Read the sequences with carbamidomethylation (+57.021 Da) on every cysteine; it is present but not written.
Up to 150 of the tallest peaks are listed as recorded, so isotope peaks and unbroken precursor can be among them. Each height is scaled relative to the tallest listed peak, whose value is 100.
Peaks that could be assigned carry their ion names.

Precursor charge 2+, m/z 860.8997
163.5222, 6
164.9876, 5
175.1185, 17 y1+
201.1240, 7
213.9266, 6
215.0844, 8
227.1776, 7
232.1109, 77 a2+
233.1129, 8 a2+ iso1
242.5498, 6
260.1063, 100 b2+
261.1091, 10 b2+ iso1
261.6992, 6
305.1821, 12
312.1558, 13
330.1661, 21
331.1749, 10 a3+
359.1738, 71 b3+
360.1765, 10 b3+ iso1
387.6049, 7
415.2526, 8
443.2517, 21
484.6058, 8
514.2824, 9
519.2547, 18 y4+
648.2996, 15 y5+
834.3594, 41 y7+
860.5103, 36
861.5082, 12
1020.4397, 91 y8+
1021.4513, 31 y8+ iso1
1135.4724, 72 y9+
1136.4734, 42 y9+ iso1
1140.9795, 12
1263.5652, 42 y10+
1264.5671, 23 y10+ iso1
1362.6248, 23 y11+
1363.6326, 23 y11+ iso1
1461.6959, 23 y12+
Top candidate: CVVVKDWGEESQER
Chance of being right: 99%
PTMs: only the fixed ones | Chemical formula: C72H113N21O26S | Monoisotopic mass: 1719.7886 Da | Precursor mass error: -2.2 ppm | Explained intensity: 78% | Backbone bonds with an ion: 9 of 13 | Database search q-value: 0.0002 | Protein: 40S ribosomal protein S12 (MMYC01_208485, A0A175VQW5) | Taxon: Madurella mycetomatis | Residues whose order the peaks leave open: C1-V2, G8-E9, S11-E13

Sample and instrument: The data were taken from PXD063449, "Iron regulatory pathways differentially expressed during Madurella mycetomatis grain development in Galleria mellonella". The sample is from Madurella mycetomatis. Protein cleavage by trypsin. How were the spectra acquired? On Q Exactive, using HCD.